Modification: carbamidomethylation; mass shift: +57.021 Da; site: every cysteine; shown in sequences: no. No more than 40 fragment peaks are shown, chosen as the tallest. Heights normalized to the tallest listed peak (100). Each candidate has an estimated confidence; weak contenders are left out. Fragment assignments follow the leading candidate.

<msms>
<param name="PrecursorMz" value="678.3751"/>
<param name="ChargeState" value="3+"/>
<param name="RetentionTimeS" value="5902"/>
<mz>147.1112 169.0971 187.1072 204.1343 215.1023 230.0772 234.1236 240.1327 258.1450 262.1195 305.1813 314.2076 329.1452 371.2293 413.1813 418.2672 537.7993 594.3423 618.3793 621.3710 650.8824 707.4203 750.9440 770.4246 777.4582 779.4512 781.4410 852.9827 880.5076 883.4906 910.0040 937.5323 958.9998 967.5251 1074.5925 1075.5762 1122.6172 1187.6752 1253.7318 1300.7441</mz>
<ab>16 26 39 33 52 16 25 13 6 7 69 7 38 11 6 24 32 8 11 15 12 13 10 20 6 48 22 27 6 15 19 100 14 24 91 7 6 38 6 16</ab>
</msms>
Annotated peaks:
m/z 147.1112: y1+ +K
m/z 204.1343: y2+ +G
m/z 305.1813: y3+ +T
m/z 418.2672: y4+ +I
m/z 618.3793: y6+ +TV
m/z 781.4410: y7+ +Y
m/z 880.5076: y8+ +V
m/z 937.5323: y9+ +G
m/z 1074.5925: y10+ +H
m/z 537.7993: y10++
m/z 1187.6752: y11+ +L
m/z 594.3423: y11++
m/z 1300.7441: y12+ +L
m/z 650.8824: y12++
m/z 707.4203: y13++ +L
m/z 750.9440: y14++ +S
m/z 779.4512: y15++ +G
m/z 852.9827: y16++ +F
m/z 910.0040: y17++ +N
m/z 967.5251: y18++ +D
m/z 215.1023: b2+ +VD
m/z 329.1452: b3+ +N
m/z 958.9998: y18-NH3++
m/z 187.1072: a2+
m/z 230.0772: int DN
m/z 234.1236: int NF-CO
m/z 240.1327: int GSL-H2O
m/z 258.1450: int GSL
m/z 262.1195: int NF
m/z 314.2076: int SLL
m/z 371.2293: int GSLL
Call: VDNFGSLLLHGVYTVITGK - 0.99
Calculated monoisotopic mass: 2032.0993 Da | Precursor mass error: +2.0 ppm | Bond coverage: 17 of 18 | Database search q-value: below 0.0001 | Taxon: Sordaria macrospora | Residues whose order the peaks leave open: T14-V15

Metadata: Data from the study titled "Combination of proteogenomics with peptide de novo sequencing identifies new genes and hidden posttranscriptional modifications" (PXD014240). Biological source: Sordaria macrospora. The digest was prepared with trypsin.